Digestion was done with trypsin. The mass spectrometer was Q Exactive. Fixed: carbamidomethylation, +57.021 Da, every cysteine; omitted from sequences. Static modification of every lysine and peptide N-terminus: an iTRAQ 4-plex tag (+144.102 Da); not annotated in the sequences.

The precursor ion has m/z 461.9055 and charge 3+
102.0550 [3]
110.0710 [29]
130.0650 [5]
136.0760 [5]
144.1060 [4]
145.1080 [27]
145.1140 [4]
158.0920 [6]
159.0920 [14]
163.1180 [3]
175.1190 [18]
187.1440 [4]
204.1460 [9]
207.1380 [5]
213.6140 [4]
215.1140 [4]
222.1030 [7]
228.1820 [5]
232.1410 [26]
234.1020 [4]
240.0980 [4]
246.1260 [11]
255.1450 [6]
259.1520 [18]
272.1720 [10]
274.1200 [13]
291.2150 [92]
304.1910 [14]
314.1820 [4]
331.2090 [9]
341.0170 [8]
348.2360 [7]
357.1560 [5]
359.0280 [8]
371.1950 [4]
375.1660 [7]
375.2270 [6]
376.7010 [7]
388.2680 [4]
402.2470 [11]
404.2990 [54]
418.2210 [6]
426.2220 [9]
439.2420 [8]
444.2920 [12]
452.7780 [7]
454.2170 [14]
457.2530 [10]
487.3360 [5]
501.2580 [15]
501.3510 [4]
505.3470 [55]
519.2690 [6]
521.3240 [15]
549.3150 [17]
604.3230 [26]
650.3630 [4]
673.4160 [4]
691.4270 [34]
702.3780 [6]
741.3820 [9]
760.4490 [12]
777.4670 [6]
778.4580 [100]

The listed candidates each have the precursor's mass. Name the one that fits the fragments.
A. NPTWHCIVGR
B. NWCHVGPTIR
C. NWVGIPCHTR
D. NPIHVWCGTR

Which one? A, NPTWHCIVGR. Match counts for b and y ions: 9 for A, 2 for B, 2 for C and 2 for D.

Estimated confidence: 0.99
Peak labels: 110.0710 [H immonium], 145.1080 [intact tag], 158.0920 [y1-NH3], 159.0920 [W immonium], 175.1190 [y1], 215.1140 [y2-NH3], 232.1410 [y2], 259.1520 [b1], 314.1820 [y3-NH3], 331.2090 [y3], 371.1950 [y6++], 439.2420 [b3-H2O], 444.2920 [y4], 457.2530 [b3], 604.3230 [y5], 741.3820 [y6]